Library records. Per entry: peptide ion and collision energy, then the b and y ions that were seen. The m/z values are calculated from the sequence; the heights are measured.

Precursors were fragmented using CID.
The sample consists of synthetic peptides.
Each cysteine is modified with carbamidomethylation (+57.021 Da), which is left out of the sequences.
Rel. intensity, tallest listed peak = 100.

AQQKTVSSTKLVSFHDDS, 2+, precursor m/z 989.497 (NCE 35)
936.98,100 [b17++]
931.48,5 [b9+]
919.42,23 [y8+]
889.95,5 [y16++]
879.46,39 [b16++]
830.44,4 [b8+]
825.92,4 [y15++]
821.95,21 [b15++]
806.33,10 [y7+]
743.40,2 [b7+]
711.35,1 [y13++]
707.26,32 [y6+]
656.37,8 [b6+]
636.37,1 [b12++]
620.23,9 [y5+]
557.30,4 [b5+]
530.29,1 [b10++]
473.16,12 [y4+]
456.26,2 [b4+]
336.10,1 [y3+]
328.16,2 [b3+]

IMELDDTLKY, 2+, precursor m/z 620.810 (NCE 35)
1127.53,12 [y9+]
1059.54,29 [b9+]
996.49,100 [y8+]
931.44,46 [b8+]
867.45,30 [y7+]
818.36,10 [b7+]
754.36,25 [y6+]
717.31,6 [b6+]
639.33,9 [y5+]
602.29,6 [b5+]
564.27,9 [y9++]
530.27,12 [b9++]
524.31,6 [y4+]
498.75,2 [y8++]
487.26,7 [b4+]
434.23,1 [y7++]
423.26,3 [y3+]
374.17,15 [b3+]
320.17,1 [y5++]
310.18,13 [y2+]
245.13,21 [b2+]
182.08,5 [y1+]

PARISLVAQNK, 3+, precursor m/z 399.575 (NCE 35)
936.56,1 [b9+]
872.52,1 [y8+]
808.50,2 [b8+]
759.44,1 [y7+]
737.47,10 [b7+]
672.40,4 [y6+]
638.40,57 [b6+]
559.32,38 [y5+]
550.33,19 [y10++]
525.31,11 [b5+]
514.81,6 [y9++]
468.78,11 [b9++]
460.25,100 [y4+]
438.28,4 [b4+]
404.76,1 [b8++]
389.21,12 [y3+]
380.22,16 [y7++]
369.24,24 [b7++]
336.71,3 [y6++]
325.20,3 [b3+]
319.70,26 [b6++]
280.16,17 [y5++]
263.16,11 [b5++]
261.16,8 [y2+]
230.63,5 [y4++]
219.64,2 [b4++]
169.10,1 [b2+]
163.10,1 [b3++]
147.11,2 [y1+]
131.08,1 [y2++]

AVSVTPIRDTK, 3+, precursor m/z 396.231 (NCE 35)
929.54,1 [y8+]
830.47,1 [y7+]
729.43,2 [y6+]
668.40,1 [b7+]
632.37,1 [y5+]
558.32,6 [y10++]
555.31,1 [b6+]
520.79,2 [b10++]
519.29,3 [y4+]
470.27,17 [b9++]
465.27,36 [y8++]
458.26,2 [b5+]
415.74,38 [y7++]
412.75,1 [b8++]
365.22,4 [y6++]
363.19,1 [y3+]
357.21,3 [b4+]
316.69,1 [y5++]
260.15,1 [y4++]
258.14,8 [b3+]
248.16,80 [y2+]
182.10,1 [y3++]
171.11,100 [b2+]
147.11,1 [y1+]

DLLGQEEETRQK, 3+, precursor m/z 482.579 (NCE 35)
919.45,1 [y7+]
790.41,1 [y6+]
785.37,1 [b7+]
665.85,1 [y11++]
661.36,1 [y5+]
656.33,1 [b6+]
650.31,1 [b11++]
609.31,100 [y10++]
586.28,1 [b10++]
552.77,31 [y9++]
532.32,1 [y4+]
527.28,1 [b5+]
524.26,2 [y8++]
460.23,1 [y7++]
431.27,1 [y3+]
399.22,1 [b4+]
395.71,1 [y6++]
342.20,4 [b3+]
331.19,1 [y5++]
275.17,1 [y2+]
266.66,1 [y4++]
229.12,13 [b2+]
216.14,1 [y3++]
147.11,1 [y1+]
138.09,1 [y2++]

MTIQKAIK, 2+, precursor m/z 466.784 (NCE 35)
801.52,36 [y7+]
786.45,100 [b7+]
700.47,99 [y6+]
673.37,41 [b6+]
602.33,10 [b5+]
587.39,49 [y5+]
474.24,7 [b4+]
459.33,35 [y4+]
401.26,50 [y7++]
393.73,6 [b7++]
350.74,41 [y6++]
346.18,4 [b3+]
337.19,4 [b6++]
331.23,20 [y3+]
301.67,2 [b5++]
294.20,4 [y5++]
260.20,19 [y2+]
233.10,33 [b2+]
230.17,3 [y4++]
147.11,26 [y1+]

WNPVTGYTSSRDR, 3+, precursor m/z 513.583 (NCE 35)
1042.49,1 [y9+]
919.43,1 [b8+]
721.36,1 [y6+]
682.82,3 [b12++]
676.83,3 [y12++]
655.32,1 [b6+]
625.30,3 [b11++]
620.31,88 [y5+]
619.81,100 [y11++]
598.30,1 [b5+]
571.28,9 [y10++]
533.28,1 [y4+]
521.75,6 [y9++]
497.25,1 [b4+]
471.23,5 [y8++]
442.71,1 [y7++]
398.18,1 [b3+]
361.18,1 [y6++]
310.66,1 [y5++]
301.13,17 [b2+]
290.15,1 [y2+]
267.14,1 [y4++]
175.12,1 [y1+]

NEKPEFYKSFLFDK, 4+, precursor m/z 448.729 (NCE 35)
1194.62,1 [y9+]
1123.54,1 [b9+]
1047.55,1 [y8+]
908.41,1 [b7+]
884.49,1 [y7+]
839.43,1 [y13++]
823.40,1 [b13++]
774.91,1 [y12++]
765.89,1 [b12++]
756.39,3 [y6+]
745.35,1 [b6+]
710.86,49 [y11++]
692.35,7 [b11++]
669.36,4 [y5+]
662.33,4 [y10++]
635.81,18 [b10++]
598.28,63 [b5+]
597.81,63 [y9++]
562.27,1 [b9++]
559.96,20 [y13+++]
549.27,3 [b13+++]
524.28,36 [y8++]
522.29,19 [y4+]
518.76,3 [b8++]
474.24,60 [y11+++]
469.24,3 [b4+]
454.71,1 [b7++]
442.75,5 [y7++]
441.89,1 [y10+++]
424.21,5 [b10+++]
409.21,100 [y3+]
398.88,13 [y9+++]
378.70,6 [y6++]
375.19,6 [b9+++]
373.18,4 [b6++]
372.19,1 [b3+]
349.86,3 [y8+++]
346.17,1 [b8+++]
335.18,4 [y5++]
299.65,2 [b5++]
295.50,1 [y7+++]
262.14,15 [y2+]
261.65,7 [y4++]
244.09,7 [b2+]
235.12,3 [b4++]
205.11,10 [y3++]
147.11,3 [y1+]
131.57,1 [y2++]

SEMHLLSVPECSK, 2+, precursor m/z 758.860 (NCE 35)
1370.61,4 [b12+]
1300.64,1 [y11+]
1283.58,3 [b11+]
1169.60,6 [y10+]
1123.55,3 [b10+]
1032.54,37 [y9+]
994.50,1 [b9+]
919.46,63 [y8+]
897.45,30 [b8+]
806.37,57 [y7+]
798.38,17 [b7+]
719.34,24 [y6+]
715.34,6 [y12++]
711.35,42 [b6+]
650.82,31 [y11++]
642.29,2 [b11++]
620.27,100 [y5+]
598.27,41 [b5+]
585.30,23 [y10++]
562.28,1 [b10++]
523.22,2 [y4+]
485.18,20 [b4+]
460.23,1 [y8++]
449.23,3 [b8++]
394.18,5 [y3+]
356.18,1 [b6++]
348.12,1 [b3+]
234.14,1 [y2+]